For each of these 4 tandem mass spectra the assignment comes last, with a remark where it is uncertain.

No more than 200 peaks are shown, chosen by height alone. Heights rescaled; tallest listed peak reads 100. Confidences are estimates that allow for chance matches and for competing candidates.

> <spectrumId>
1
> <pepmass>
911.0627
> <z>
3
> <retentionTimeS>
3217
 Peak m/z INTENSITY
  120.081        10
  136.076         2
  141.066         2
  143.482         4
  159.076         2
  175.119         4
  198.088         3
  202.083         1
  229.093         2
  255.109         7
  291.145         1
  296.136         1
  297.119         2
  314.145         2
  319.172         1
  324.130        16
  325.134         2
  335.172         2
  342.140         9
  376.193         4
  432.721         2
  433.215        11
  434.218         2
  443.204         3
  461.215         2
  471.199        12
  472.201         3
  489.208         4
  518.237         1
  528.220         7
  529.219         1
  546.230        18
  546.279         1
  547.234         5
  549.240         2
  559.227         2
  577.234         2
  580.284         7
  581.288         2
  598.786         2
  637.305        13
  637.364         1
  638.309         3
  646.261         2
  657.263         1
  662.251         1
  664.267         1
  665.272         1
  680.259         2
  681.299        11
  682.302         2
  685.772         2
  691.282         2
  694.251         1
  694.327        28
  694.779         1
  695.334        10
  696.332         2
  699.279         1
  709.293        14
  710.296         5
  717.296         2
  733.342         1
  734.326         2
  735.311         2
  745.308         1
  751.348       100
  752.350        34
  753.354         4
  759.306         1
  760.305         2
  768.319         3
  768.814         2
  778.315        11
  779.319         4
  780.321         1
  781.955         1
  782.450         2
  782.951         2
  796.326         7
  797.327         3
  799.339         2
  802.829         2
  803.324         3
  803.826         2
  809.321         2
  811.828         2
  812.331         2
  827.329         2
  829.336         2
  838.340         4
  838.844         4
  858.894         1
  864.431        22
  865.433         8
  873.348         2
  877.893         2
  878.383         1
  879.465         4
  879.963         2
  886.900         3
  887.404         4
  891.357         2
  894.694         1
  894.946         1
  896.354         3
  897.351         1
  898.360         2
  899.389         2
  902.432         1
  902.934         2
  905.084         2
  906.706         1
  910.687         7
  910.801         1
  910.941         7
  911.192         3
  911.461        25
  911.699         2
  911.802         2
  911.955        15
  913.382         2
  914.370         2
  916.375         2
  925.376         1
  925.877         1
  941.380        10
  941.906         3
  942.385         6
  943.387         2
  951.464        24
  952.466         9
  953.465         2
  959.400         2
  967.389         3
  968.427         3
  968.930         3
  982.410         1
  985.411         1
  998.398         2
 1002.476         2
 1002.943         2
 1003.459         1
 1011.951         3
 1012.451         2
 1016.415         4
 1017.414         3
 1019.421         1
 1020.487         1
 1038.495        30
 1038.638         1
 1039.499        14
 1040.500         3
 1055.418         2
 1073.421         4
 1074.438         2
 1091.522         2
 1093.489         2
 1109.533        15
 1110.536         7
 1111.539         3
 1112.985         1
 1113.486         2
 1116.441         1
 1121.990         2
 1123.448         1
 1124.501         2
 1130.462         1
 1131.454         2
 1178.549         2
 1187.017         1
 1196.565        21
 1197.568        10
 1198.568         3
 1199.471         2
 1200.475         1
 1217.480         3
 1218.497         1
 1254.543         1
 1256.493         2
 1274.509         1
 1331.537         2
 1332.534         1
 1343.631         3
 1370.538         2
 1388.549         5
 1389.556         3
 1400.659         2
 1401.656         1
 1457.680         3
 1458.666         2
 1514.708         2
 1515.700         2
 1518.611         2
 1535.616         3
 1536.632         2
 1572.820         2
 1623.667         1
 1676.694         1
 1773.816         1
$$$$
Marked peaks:
- y1 +R, 175.12
- y3 +GS, 319.17
- y4 +G, 376.19
- y5 +G, 433.22
- y6 +F, 580.28
- y7 +G, 637.31
- y8 +G, 694.33
- y9 +G, 751.35
- y10 +L, 864.43
- y10++, 432.72
- y11 +S, 951.46
- y12 +S, 1038.50
- y13 +A, 1109.53
- y14 +S, 1196.57
- y14++, 598.79
- y15 +F, 1343.63
- y16 +G, 1400.66
- y17 +G, 1457.68
- y18 +G, 1514.71
- y22++, 886.90
- y23++ +Y, 968.43
- y24++ +S, 1011.95
- y25++ +Y, 1093.49
- y26++ +G, 1121.99
- b2 +(+26.02)-GG, 141.07
- b3 +G, 198.09
- b4 +G, 255.11
- b5 +S, 342.14
- b6 +F, 489.21
- b7 +G, 546.23
- b8 +Y, 709.29
- b9 +S, 796.33
- b11 +YG, 1016.42
- b13 +GG, 1130.46
- b14 +S, 1217.48
- b15 +G, 1274.51
- b16 +G, 1331.54
- b17 +G, 1388.55
- b18 +F, 1535.62
- y9-H2O, 733.34
- y9-NH3, 734.33
- y12-H2O, 1020.49
- y13-H2O, 1091.52
- y14-H2O, 1178.55
- y22-H2O++, 877.89
- y22-NH3++, 878.38
- y24-H2O++, 1002.94
- y26-H2O++, 1112.99
- y27-NH3++, 1187.02
- b5-H2O, 324.13
- b6-H2O, 471.20
- b7-H2O, 528.22
- b8-H2O, 691.28
- b9-H2O, 778.32
- b10-H2O, 941.38
- b11-H2O, 998.40
- b12-H2O, 1055.42
- b14-H2O, 1199.47
- b15-H2O, 1256.49
- b17-H2O, 1370.54
- a5, 314.15
- a6, 461.22
- a7, 518.24
- a8, 681.30
- internal-SA, 159.08
- internal-GGS, 202.08
- immonium F, 120.08
- immonium Y, 136.08
- b5-H2O isotope, 325.13
- y5 isotope, 434.22
- b6-H2O isotope, 472.20
- b7-H2O isotope, 529.22
- b7 isotope, 547.23
- y6 isotope, 581.29
- y7 isotope, 638.31
- a8 isotope, 682.30
- y8 isotope, 695.33
- y8 2nd isotope, 696.33
- b8 isotope, 710.30
- y9 isotope, 752.35
- y9 2nd isotope, 753.35
- b9-H2O isotope, 779.32
- b9-H2O 2nd isotope, 780.32
- b9 isotope, 797.33
- y10 isotope, 865.43
- y22++ isotope, 887.40
- b10-H2O isotope, 942.39
- b10-H2O 2nd isotope, 943.39
- y11 isotope, 952.47
- y11 2nd isotope, 953.47
- y23++ isotope, 968.93
- y24++ isotope, 1012.45
- b11 isotope, 1017.41
- y12 isotope, 1039.50
- y12 2nd isotope, 1040.50
- y13 isotope, 1110.54
- y13 2nd isotope, 1111.54
- y26-H2O++ isotope, 1113.49
- y14 isotope, 1197.57
- y14 2nd isotope, 1198.57
- b14-H2O isotope, 1200.48
- b16 isotope, 1332.53
- b17 isotope, 1389.56
- y16 isotope, 1401.66
- y18 isotope, 1515.70
- b18 isotope, 1536.63
Call: (+26.02)-GGGGSFGYSYGGGSGGGFSASSLGGGFGGGSR (0.80) or another sequence or form (0.20)

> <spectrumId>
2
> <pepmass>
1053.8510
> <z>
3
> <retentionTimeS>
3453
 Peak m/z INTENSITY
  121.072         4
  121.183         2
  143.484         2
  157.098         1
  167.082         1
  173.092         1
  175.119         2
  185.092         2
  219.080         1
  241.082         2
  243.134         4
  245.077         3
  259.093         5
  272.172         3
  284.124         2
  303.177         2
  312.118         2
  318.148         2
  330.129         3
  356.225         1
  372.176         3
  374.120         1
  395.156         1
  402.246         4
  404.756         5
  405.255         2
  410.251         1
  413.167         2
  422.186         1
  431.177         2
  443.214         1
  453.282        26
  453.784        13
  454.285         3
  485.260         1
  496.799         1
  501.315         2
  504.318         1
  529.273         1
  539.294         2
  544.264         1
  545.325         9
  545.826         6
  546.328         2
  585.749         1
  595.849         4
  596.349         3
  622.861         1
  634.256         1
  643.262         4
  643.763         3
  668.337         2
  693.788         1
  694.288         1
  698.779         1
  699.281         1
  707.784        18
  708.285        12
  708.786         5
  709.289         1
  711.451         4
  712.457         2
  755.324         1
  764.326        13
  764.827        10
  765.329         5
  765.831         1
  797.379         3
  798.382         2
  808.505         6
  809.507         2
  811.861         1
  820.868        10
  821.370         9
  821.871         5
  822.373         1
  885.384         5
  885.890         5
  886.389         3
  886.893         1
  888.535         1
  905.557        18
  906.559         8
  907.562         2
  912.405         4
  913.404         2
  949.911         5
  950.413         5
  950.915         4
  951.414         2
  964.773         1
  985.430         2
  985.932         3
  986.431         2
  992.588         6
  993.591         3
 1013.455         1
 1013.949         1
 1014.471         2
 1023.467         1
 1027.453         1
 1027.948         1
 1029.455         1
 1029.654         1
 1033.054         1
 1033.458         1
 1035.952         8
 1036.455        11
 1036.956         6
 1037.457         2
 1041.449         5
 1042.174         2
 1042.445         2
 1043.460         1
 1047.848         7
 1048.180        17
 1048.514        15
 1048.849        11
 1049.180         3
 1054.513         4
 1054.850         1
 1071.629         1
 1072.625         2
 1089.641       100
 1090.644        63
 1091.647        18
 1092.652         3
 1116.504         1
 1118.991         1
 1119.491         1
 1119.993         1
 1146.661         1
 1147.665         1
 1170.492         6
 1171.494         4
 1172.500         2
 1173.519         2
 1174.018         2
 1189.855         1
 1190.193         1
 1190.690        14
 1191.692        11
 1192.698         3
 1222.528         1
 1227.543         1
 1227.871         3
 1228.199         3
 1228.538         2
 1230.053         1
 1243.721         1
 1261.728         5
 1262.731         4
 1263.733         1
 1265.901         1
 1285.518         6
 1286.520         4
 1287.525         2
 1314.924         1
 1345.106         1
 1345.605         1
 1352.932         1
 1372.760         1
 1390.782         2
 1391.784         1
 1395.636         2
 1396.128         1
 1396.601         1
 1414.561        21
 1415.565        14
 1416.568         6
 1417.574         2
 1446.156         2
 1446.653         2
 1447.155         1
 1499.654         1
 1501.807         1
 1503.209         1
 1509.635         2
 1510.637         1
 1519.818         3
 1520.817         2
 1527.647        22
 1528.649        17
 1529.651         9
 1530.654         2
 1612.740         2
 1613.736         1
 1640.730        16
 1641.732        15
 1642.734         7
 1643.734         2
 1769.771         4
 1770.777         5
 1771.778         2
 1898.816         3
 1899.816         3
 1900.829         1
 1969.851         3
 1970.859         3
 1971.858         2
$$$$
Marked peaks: none made
Call: no confident match

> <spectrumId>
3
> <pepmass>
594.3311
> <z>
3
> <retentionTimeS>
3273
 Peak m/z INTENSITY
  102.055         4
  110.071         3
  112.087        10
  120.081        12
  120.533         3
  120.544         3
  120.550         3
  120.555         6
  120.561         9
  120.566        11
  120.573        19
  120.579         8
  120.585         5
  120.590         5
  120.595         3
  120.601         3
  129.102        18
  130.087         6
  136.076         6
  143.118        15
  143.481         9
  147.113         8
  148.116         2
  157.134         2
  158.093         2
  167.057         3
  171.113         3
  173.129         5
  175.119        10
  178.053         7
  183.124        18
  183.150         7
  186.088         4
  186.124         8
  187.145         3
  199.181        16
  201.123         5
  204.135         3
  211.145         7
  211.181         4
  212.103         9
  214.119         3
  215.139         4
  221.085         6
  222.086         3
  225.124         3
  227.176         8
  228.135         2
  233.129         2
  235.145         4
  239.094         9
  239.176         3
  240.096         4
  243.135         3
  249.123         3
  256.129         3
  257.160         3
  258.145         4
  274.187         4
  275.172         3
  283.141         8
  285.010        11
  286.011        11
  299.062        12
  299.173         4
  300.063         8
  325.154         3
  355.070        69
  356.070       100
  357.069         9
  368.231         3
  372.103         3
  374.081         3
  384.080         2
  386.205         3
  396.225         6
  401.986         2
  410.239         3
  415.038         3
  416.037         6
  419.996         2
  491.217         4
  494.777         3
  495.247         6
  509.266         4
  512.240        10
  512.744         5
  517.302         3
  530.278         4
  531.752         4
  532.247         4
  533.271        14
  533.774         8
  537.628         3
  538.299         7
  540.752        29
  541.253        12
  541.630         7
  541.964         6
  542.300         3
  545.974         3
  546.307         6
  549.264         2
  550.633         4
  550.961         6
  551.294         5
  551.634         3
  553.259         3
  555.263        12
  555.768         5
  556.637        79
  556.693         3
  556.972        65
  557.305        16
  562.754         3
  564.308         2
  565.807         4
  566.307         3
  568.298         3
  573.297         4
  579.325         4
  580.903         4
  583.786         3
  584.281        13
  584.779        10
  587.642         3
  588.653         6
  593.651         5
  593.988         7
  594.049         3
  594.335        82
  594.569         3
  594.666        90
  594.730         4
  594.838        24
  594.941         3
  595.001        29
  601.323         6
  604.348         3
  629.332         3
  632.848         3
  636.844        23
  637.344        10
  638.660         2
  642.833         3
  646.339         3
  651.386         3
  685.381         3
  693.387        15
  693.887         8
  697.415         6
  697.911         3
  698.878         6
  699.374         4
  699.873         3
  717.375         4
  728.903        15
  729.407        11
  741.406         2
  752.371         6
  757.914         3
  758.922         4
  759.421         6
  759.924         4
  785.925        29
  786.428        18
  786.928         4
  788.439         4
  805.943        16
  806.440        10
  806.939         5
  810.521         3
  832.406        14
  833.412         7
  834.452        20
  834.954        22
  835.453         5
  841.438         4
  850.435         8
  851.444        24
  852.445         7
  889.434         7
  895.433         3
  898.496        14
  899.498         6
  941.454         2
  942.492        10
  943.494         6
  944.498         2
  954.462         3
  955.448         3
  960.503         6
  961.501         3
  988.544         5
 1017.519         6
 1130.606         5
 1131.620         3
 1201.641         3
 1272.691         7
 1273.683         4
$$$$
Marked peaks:
- y1 +K, 147.11
- y2 +Q, 275.17
- y4 +LE, 517.30
- y5 +E, 646.34
- y6 +A, 717.38
- y7 +D, 832.41
- y8 +K(+57.02), 1017.52
- y8++, 509.27
- y9 +L, 1130.61
- y9++, 565.81
- y10 +A, 1201.64
- y10++, 601.32
- y11 +A, 1272.69
- y11++, 636.84
- y12++ +I, 693.39
- y13++ +A, 728.90
- y14++ +N, 785.93
- y15++ +P, 834.45
- y15+++, 556.64
- b2 +LP, 211.15
- b4 +NA, 396.23
- b7 +IAA, 651.39
- b12++, 632.85
- y1-H2O, 129.10
- y1-NH3, 130.09
- y2-H2O, 257.16
- y2-NH3, 258.15
- y3-H2O, 386.21
- a2, 183.15
- a4, 368.23
- parent-NH3+++, 588.65
- parent+++, 594.34
- immonium E, 102.06
- y1 isotope, 148.12
- y15+++ isotope, 556.97
- y15+++ 2nd isotope, 557.31
- y9++ isotope, 566.31
- parent+++ isotope, 594.67
- y11++ isotope, 637.34
- y12++ isotope, 693.89
- y13++ isotope, 729.41
- y14++ isotope, 786.43
- y14++ 2nd isotope, 786.93
- y7 isotope, 833.41
- y15++ isotope, 834.95
- y15++ 2nd isotope, 835.45
- y11 isotope, 1273.68
Call: LPNAIAALK(+57.02)DAELEQK (0.70) or another sequence or form (0.30)

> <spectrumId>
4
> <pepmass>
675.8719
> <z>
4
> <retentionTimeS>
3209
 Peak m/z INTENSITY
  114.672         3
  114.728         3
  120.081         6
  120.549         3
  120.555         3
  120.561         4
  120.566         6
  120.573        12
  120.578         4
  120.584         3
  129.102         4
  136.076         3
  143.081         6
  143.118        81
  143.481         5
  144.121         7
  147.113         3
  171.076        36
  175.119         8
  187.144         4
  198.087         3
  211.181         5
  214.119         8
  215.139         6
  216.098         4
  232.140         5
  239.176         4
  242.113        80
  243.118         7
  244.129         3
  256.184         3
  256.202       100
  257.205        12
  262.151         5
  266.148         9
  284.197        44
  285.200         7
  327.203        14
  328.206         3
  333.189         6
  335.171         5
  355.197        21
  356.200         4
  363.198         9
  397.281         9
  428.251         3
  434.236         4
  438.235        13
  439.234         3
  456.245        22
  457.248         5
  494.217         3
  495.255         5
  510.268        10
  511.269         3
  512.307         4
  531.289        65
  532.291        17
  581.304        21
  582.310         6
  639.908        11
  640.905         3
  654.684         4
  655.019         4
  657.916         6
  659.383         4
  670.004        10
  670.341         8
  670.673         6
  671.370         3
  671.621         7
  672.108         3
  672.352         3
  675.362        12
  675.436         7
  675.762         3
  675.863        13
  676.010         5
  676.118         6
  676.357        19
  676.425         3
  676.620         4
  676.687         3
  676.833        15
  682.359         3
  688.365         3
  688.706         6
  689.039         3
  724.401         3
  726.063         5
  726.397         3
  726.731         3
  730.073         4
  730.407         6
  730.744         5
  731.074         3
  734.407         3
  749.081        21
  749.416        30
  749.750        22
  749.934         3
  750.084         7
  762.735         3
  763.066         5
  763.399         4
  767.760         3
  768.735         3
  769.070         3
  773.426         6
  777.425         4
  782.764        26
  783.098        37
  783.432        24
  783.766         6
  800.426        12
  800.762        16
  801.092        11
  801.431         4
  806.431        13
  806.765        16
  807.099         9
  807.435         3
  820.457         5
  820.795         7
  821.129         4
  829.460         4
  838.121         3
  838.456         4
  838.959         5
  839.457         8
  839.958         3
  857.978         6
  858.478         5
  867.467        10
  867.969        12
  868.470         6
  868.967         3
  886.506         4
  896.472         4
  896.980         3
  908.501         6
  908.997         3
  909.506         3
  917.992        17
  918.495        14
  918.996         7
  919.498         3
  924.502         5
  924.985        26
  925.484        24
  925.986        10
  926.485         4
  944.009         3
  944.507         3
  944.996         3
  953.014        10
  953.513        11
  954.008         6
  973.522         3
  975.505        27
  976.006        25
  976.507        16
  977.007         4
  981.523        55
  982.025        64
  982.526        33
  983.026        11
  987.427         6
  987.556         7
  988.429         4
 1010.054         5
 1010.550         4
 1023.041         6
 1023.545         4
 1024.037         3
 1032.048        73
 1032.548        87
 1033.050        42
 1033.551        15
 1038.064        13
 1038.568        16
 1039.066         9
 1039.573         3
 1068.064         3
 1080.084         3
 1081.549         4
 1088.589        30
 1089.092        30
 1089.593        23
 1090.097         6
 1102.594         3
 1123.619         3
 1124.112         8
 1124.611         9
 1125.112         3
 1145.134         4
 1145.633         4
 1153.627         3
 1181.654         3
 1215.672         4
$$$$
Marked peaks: none made
Call: none found

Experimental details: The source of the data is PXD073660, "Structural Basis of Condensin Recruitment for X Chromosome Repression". The analysed material came from Caenorhabditis elegans. Recombinant proteins cross-linked with 0.5 mM BS3, cross-linked bands excised from SDS-PAGE, in-gel trypsin digest; Vanquish Neo with 50 cm µPAC Neo column, 60 min gradient; Orbitrap Ascend DDA, stepped HCD. Cleaved with trypsin. Spectrometer: Orbitrap Ascend.